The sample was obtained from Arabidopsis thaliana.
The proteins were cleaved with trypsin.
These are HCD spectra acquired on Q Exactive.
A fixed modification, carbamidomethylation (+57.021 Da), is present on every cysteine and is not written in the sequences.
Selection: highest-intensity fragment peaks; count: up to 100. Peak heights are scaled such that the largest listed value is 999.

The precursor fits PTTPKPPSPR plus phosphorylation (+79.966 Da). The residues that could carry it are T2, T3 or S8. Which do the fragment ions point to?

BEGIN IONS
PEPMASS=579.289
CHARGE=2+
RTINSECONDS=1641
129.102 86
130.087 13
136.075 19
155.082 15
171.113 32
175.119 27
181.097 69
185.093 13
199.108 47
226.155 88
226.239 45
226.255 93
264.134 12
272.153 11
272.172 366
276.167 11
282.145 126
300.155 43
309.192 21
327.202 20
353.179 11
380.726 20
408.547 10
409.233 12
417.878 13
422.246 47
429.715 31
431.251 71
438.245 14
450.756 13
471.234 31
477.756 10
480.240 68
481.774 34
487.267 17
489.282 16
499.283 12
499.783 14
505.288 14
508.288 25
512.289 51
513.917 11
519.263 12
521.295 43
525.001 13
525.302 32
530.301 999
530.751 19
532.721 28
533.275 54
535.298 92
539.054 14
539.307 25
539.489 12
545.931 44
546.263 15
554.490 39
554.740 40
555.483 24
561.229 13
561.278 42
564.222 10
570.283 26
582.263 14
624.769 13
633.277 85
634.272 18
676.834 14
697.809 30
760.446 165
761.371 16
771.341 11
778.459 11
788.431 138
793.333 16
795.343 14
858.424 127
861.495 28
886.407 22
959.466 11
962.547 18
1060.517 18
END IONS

Localization to S8 is in line with b3 at 300.155, y5 at 633.277 and y7 at 858.424; localization to T3 is not. Evidence: y8 2+ at 480.240, y5 at 633.277 and y7 at 858.424. Fits S8. Does not fit T2. It sits on S8: PTTPKPPS(ph)PR.

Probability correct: 99%
Labelled peaks:
| m/z | ion |
|---|---|
| 175.12 | y1 |
| 272.17 | y2 |
| 633.28 | y5 |
| 761.37 | y6 |
| 858.42 | y7 |
| 429.72 | y7 2+ |
| 959.47 | y8 |
| 480.24 | y8 2+ |
| 1060.52 | y9 |
| 199.11 | b2 |
| 300.16 | b3 |
| 525.30 | b5 |
| 886.41 | b8 |
| 438.25 | y4-H3PO4 |
| 535.30 | y5-H3PO4 |
| 760.45 | y7-H3PO4 |
| 380.73 | y7-H3PO4 2+ |
| 861.50 | y8-H3PO4 |
| 431.25 | y8-H3PO4 2+ |
| 471.23 | y8-H2O 2+ |
| 962.55 | y9-H3PO4 |
| 481.77 | y9-H3PO4 2+ |
| 181.10 | b2-H2O |
| 282.15 | b3-H2O |
| 788.43 | b8-H3PO4 |
| 171.11 | a2 |
| 530.30 | p-H3PO4 2+ |
| 570.28 | p-H2O 2+ |
| 226.16 | int. PK |
| 309.19 | int. TPK-H2O |
| 327.20 | int. TPK |